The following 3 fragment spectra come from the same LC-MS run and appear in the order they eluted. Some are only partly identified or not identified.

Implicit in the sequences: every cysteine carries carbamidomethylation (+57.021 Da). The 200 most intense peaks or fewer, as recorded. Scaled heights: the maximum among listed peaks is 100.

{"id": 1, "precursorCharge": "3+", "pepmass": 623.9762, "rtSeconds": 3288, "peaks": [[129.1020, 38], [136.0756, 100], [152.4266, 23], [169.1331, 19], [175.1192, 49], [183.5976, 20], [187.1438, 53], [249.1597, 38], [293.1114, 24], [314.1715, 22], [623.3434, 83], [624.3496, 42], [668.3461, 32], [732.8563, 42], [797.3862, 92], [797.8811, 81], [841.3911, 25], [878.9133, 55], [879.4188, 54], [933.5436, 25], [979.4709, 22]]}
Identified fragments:
m/z 136.0756: Imm-Y
m/z 175.1192: y1+
m/z 249.1597: a2+
m/z 293.1114: internal-YE
m/z 668.3461: y11++
m/z 732.8563: y12++
m/z 797.3862: y13++
m/z 797.8811: y13++ M+1
m/z 878.9133: y14++
m/z 879.4188: y14++ M+1
m/z 979.4709: y8+
Potential peptides:
- LYEESIRSPDTFWAR (90%)
Mods: none | Molecular formula: C85H124N22O26 | Cleavages seen: 6 of 14 | Source protein: Acetyl-coenzyme A synthetase (ASPBRDRAFT_43884, A0A1L9UH34) | Order not fixed by the main ion series: S5-R7, S8-A14

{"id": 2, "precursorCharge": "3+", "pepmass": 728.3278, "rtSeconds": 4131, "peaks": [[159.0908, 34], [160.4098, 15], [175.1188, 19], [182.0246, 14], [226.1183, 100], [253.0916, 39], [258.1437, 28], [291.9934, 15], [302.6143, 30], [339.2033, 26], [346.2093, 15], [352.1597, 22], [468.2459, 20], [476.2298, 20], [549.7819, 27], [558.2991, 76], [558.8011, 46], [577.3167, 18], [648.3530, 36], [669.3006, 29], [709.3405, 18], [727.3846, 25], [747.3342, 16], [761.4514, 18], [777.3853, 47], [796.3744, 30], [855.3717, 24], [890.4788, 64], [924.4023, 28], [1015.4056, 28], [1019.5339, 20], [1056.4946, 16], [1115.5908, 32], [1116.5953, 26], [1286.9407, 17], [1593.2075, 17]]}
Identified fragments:
m/z 159.0908: Imm-W
m/z 253.0916: b2+
m/z 258.1437: y2-NH3+
m/z 346.2093: y3+
m/z 352.1597: b3+
m/z 669.3006: b6+
m/z 709.3405: y6+
m/z 796.3744: y7+
m/z 855.3717: b7+
m/z 1015.4056: b8+
Potential peptides:
- DHVPGYWCLMQSYEAAQK (90%)
Mods: only the fixed ones | Molecular formula: C97H139N25O29S2 | Cleavages seen: 8 of 17 | Source protein: Isochorismatase-like domain-containing protein (ASPBRDRAFT_66469, A0A1L9UFA3) | Order not fixed by the main ion series: D1-H2, P4-Y6, L9-Q11, Y13-A15, A16-K18

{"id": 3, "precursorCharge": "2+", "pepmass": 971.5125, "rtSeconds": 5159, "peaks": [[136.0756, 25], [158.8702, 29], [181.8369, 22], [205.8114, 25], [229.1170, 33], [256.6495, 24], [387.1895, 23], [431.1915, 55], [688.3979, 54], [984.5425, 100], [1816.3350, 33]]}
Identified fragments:
m/z 229.1170: b2+
m/z 431.1915: internal-PAFD
m/z 688.3979: y6+
m/z 984.5425: y9+
Potential peptides:
- LDIPAFDWPQAPFPSLK (60%)

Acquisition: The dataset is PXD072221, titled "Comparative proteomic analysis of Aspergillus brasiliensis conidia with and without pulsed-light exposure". The sample material stems from Aspergillus brasiliensis CBS 101740. Sample details: strain: CBS 101740; material: conidia; treatment: pulsed light; dose: 1.24 J/cm2. Protease for the digest: trypsin. Instrument for these spectra: Q Exactive HF.